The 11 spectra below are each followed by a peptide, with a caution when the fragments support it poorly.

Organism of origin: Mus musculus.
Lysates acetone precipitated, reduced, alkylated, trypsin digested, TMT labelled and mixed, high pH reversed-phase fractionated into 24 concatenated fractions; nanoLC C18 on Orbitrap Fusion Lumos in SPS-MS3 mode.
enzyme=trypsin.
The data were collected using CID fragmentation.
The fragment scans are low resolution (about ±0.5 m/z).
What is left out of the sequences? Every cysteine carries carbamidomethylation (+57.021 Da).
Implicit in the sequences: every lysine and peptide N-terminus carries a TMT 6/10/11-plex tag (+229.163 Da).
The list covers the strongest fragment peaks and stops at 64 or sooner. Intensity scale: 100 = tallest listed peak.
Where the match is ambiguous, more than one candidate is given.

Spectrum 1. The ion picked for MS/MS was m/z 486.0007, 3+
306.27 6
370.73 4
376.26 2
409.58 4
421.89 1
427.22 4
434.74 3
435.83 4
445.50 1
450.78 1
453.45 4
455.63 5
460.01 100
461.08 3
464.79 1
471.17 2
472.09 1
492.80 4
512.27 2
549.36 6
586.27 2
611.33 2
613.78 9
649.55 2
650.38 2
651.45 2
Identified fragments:
435.83 → b4²⁺
Possible peptides: {"SKPVLPK": "high"}
Calculated monoisotopic mass: 1454.9793 Da
Share of listed intensity explained: 3%
Bonds covered: 1 of 6
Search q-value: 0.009
Protein's organism: Mus musculus

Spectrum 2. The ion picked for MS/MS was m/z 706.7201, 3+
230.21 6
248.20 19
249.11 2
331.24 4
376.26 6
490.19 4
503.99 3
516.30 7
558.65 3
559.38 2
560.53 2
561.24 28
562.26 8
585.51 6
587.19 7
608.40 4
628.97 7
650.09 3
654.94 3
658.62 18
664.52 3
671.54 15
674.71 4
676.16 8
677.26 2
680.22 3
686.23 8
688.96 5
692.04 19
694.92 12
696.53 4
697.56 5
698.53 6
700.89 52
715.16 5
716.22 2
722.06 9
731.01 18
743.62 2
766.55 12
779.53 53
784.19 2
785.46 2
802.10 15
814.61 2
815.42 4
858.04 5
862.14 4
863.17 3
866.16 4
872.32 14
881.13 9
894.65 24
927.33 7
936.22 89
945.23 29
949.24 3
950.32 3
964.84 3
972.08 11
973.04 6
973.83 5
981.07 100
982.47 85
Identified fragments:
779.53 → y12²⁺
692.04 → b11-H2O²⁺
872.32 → b14²⁺
376.26 → y1
Possible peptides: {"LCGPCSVQAVVLNDK": "low"}

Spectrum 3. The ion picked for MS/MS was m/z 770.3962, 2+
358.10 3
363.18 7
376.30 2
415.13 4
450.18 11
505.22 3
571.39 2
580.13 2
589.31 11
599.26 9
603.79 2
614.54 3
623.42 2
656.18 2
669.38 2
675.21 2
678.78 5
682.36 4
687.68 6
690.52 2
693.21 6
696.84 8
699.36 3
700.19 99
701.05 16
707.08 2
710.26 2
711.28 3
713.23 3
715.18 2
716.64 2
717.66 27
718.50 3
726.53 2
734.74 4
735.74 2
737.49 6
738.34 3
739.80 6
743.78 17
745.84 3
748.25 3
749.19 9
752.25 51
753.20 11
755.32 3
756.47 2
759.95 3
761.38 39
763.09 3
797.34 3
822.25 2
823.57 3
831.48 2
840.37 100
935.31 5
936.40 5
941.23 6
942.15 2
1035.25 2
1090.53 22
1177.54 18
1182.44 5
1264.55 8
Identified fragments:
840.37 → y8
700.19 → b5
761.38 → precursor-H2O²⁺
1090.53 → b9
1177.54 → b10
701.05 → b5 13C
450.18 → y4
599.26 → b4
1264.55 → b11
363.18 → y3
1182.44 → y12
682.36 → b5-H2O
415.13 → b2
358.10 → b1
797.34 → b6
822.25 → y8-H2O
Possible peptides: {"QGPSTPPPVSSQE": "very high"}
Calculated monoisotopic mass: 1538.7779 Da
Share of listed intensity explained: 57%
Bonds covered: 8 of 12
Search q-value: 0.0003
Protein's organism: Mus musculus

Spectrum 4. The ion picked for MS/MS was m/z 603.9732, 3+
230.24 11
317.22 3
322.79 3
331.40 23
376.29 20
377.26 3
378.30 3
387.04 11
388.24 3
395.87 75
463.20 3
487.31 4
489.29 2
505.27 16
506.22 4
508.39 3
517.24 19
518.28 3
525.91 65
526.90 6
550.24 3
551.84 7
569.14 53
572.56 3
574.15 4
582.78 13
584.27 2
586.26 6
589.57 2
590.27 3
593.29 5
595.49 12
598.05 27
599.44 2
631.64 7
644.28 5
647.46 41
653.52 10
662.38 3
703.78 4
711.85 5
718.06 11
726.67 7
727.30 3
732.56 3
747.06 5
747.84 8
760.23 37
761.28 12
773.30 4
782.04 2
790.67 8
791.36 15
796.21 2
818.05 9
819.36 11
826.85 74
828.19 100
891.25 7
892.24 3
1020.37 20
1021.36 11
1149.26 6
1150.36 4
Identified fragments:
395.87 → y4²⁺
525.91 → y6²⁺
647.46 → y9²⁺
760.23 → b6
598.05 → precursor-H2O³⁺
331.40 → y3²⁺
1020.37 → b8
376.29 → y1
517.24 → b3
505.27 → y2
761.28 → b6 13C
718.06 → b11²⁺
1021.36 → b8 13C
653.52 → b10²⁺
747.84 → y11²⁺
891.25 → b7
711.85 → y10²⁺
487.31 → y2-H2O
506.22 → y2 13C
574.15 → b4
377.26 → y1 13C
892.24 → b7 13C
518.28 → b3 13C
317.22 → b1
590.27 → y7²⁺
489.29 → a3
Possible peptides: {"SAEGGEMEEREK": "very high"}
Calculated monoisotopic mass: 1808.8980 Da
Share of listed intensity explained: 51%
Bonds covered: 11 of 11
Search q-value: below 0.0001
Protein's organism: Mus musculus

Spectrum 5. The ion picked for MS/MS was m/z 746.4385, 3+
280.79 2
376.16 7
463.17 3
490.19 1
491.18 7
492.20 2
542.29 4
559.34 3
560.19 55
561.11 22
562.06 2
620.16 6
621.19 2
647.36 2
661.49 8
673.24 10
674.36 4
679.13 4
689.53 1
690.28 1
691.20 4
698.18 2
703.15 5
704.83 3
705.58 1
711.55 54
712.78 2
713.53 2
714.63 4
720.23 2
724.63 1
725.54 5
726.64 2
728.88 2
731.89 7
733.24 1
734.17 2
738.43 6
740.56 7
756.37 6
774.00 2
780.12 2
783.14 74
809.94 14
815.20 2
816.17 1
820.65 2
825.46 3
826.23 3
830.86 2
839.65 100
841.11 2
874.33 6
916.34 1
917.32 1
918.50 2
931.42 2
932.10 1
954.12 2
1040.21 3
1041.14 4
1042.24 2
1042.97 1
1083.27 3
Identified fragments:
839.65 → b15²⁺
783.14 → b14²⁺
560.19 → y3
711.55 → b12²⁺
561.11 → y3 13C
673.24 → y4
661.49 → b11²⁺
376.16 → y1
542.29 → y3-H2O
674.36 → y4 13C
463.17 → y2
918.50 → y16²⁺
Possible peptides: {"ATPRPTPVNSATAALPSK": "high"}
Calculated monoisotopic mass: 2236.2945 Da
Share of listed intensity explained: 69%
Bonds covered: 7 of 17
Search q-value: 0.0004
Protein's organism: Mus musculus

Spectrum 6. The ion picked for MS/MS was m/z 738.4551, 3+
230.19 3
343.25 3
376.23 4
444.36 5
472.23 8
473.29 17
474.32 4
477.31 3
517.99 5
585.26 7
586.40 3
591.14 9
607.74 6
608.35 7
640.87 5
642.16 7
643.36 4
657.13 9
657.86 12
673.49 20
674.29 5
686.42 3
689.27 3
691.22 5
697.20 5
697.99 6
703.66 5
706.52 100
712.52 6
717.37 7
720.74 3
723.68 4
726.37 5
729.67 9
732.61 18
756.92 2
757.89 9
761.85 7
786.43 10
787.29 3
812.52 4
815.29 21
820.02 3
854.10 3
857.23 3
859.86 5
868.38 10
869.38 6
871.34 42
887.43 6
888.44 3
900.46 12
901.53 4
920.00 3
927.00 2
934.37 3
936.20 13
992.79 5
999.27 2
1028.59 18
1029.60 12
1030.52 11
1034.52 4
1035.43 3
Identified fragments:
871.34 → y12²⁺ or b12²⁺
815.29 → y11²⁺
673.49 → y8²⁺
732.61 → precursor-H2O³⁺
473.29 → y2
936.20 → y13²⁺
868.38 → b6
786.43 → y10²⁺
472.23 → b2
585.26 → b3
869.38 → b6 13C
887.43 → y4
376.23 → y1
1034.52 → y5
812.52 → y3-H2O
888.44 → y4 13C
343.25 → b1
1035.43 → y5 13C
586.40 → b3 13C
Possible peptides: {"IEIGPEPTLFGKPK": "very high"}
Calculated monoisotopic mass: 2212.3440 Da
Share of listed intensity explained: 37%
Bonds covered: 9 of 13
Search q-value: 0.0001
Protein's organism: Mus musculus

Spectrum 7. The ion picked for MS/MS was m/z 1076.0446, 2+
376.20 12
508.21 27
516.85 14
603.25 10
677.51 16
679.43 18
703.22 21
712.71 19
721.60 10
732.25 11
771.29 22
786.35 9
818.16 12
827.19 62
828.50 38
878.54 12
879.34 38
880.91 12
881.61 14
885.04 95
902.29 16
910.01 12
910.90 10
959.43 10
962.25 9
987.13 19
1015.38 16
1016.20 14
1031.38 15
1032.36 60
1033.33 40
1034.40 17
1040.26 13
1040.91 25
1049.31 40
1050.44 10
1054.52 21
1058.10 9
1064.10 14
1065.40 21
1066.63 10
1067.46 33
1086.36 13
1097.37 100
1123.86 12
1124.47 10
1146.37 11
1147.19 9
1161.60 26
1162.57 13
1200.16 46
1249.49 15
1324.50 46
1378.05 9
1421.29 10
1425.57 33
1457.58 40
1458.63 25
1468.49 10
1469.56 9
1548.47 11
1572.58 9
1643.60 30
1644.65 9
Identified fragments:
827.19 → b5
1324.50 → y9
1643.60 → y12 or b12-H2O
508.21 → b2
1065.40 → y7
987.13 → b6
902.29 → y6
1249.49 → b8
1086.36 → b7
376.20 → y1
1548.47 → b11
732.25 → y4
603.25 → y3
Possible peptides: {"YDGFDCVYGLELNK": "very high"}
Calculated monoisotopic mass: 2150.0760 Da
Share of listed intensity explained: 21%
Bonds covered: 8 of 13
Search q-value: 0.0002
Protein's organism: Mus musculus

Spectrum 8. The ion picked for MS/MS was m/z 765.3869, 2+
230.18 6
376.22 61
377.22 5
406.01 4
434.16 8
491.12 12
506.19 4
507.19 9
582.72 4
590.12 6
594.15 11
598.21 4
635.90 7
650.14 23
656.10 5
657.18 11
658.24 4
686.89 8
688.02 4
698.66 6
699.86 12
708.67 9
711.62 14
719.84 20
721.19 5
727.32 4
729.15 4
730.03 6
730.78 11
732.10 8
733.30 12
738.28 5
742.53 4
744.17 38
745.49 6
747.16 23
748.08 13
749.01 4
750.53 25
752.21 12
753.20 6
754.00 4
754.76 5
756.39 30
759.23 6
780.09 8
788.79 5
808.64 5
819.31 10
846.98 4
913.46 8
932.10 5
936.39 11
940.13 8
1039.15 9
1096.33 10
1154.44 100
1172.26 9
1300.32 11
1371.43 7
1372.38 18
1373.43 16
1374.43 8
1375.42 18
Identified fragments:
1154.44 → b7
376.22 → y1
756.39 → precursor-H2O²⁺
750.53 → y4
752.21 → a4
733.30 → y4-NH3
491.12 → y2
594.15 → b3
936.39 → y5
1096.33 → y6
1039.15 → b6
940.13 → b5
434.16 → b2
590.12 → y3
377.22 → y1 13C
Possible peptides: {"GFCWCVDK": "very high"}
Calculated monoisotopic mass: 1528.7572 Da
Share of listed intensity explained: 42%
Bonds covered: 6 of 7
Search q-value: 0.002
Protein's organism: Mus musculus

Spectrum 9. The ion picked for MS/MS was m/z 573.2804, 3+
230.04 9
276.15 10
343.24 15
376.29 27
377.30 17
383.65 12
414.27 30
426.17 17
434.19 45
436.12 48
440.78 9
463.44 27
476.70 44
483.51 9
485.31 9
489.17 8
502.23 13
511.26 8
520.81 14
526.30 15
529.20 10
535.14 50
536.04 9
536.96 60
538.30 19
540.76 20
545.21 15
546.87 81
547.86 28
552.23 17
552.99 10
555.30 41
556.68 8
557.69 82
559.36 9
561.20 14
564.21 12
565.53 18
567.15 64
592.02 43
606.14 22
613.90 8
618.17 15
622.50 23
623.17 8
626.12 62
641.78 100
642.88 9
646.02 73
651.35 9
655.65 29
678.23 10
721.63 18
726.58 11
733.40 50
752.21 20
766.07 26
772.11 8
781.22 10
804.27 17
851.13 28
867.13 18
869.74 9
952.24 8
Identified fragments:
641.78 → b9²⁺
567.15 → precursor-H2O³⁺
535.14 → y4
436.12 → y3
434.19 → y7²⁺
476.70 → b6²⁺
592.02 → b8²⁺
606.14 → y5
752.21 → b4
721.63 → b10²⁺
343.24 → b1
383.65 → y6²⁺
276.15 → y2
483.51 → y8²⁺
536.04 → y4 13C
556.68 → b7²⁺
952.24 → b6
Possible peptides: {"LDYMVTCAVCTR": "very high"}
Calculated monoisotopic mass: 1716.8200 Da
Share of listed intensity explained: 33%
Bonds covered: 8 of 11
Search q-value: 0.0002

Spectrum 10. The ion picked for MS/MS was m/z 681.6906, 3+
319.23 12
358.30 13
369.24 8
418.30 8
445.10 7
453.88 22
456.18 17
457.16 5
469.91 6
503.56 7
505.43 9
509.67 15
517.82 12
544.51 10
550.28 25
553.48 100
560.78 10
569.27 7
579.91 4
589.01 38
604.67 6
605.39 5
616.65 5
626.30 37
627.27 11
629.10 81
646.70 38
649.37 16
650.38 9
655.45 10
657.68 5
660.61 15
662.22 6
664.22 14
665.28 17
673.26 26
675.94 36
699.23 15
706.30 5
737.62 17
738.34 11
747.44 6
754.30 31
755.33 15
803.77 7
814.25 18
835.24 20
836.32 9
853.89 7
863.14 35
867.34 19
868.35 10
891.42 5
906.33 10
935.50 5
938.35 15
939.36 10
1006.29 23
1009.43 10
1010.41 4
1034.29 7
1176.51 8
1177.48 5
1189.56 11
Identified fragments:
553.48 → b9²⁺
589.01 → b10²⁺
626.30 → y6
675.94 → precursor-H2O³⁺
863.14 → b15²⁺
754.30 → y7
835.24 → b6
867.34 → y8
456.18 → y4
649.37 → b4
938.35 → y9
755.33 → y7 13C
319.23 → y3
738.34 → b13²⁺
627.27 → y6 13C
868.35 → y8 13C
939.36 → y9 13C
1009.43 → y10
906.33 → b7
505.43 → y10²⁺
836.32 → b6 13C
1176.51 → b10
853.89 → b15-H2O²⁺
1034.29 → b8
604.67 → y12²⁺
469.91 → y9²⁺
457.16 → y4 13C
891.42 → b16²⁺
706.30 → b5
1177.48 → b10 13C
1010.41 → y10 13C
579.91 → b10-H2O²⁺
Possible peptides: {"FGSQGEAQAAIQGLHGSR": "very high"}
Calculated monoisotopic mass: 2042.0496 Da
Share of listed intensity explained: 53%
Bonds covered: 13 of 17
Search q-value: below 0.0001
Protein's organism: Mus musculus

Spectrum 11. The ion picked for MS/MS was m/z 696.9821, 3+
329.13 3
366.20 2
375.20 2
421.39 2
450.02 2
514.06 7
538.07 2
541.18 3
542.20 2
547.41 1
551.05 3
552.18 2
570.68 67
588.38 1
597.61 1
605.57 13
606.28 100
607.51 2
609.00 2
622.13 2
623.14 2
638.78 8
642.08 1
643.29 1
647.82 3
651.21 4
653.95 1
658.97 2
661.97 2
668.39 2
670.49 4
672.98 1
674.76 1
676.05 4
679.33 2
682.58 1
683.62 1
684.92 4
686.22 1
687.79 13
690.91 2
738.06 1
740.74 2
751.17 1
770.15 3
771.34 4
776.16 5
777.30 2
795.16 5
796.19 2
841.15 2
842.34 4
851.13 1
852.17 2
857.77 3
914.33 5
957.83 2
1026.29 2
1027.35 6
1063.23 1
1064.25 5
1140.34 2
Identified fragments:
638.78 → b8-H2O²⁺
914.33 → b13²⁺
857.77 → b12²⁺
740.74 → b10²⁺
957.83 → b14²⁺
Possible peptides: {"DCNCWESLGEAYLSR": "high"}
Calculated monoisotopic mass: 2087.9244 Da
Share of listed intensity explained: 6%
Bonds covered: 4 of 14
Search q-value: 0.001
Protein's organism: Mus musculus